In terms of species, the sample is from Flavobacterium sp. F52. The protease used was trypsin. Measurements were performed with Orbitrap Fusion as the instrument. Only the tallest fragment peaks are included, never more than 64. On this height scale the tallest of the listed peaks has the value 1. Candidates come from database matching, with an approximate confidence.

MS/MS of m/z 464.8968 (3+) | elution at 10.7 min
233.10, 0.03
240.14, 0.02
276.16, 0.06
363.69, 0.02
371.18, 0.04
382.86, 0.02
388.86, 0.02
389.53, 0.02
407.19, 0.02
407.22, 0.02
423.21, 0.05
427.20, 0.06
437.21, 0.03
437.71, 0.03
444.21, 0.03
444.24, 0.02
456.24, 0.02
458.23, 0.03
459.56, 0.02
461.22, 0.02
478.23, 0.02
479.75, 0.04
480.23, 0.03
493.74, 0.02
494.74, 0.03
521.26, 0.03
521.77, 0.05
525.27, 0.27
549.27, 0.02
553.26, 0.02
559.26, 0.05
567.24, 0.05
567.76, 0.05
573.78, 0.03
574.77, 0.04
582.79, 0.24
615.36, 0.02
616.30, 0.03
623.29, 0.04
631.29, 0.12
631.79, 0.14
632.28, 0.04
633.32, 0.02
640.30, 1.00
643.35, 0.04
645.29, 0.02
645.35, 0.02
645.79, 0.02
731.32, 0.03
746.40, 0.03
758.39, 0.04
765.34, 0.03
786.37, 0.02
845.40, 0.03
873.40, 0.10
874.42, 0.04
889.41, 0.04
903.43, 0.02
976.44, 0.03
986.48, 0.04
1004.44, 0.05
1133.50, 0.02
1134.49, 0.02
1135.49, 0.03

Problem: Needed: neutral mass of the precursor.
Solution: The neutral mass is 1391.669 Da, from (m/z − 1.00728) × 3.

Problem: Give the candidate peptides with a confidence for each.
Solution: IDDKRSEAAMEK
Posterior probability: 99%

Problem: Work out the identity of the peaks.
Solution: 640.30 -> y11^2+, 525.27 -> y9^2+, 582.79 -> y10^2+, 631.79 -> y11-NH3^2+, 631.29 -> y11-H2O^2+, 276.16 -> y2, 427.20 -> y11^3+, 559.26 -> b10^2+, 986.48 -> b9, 765.34 -> y7, 573.78 -> y10-H2O^2+, 458.23 -> b8^2+, 388.86 -> y10^3+, 549.27 -> y5, 903.43 -> y8-H2O, 478.23 -> y4, 461.22 -> y8^2+, 493.74 -> b9^2+, 407.19 -> y3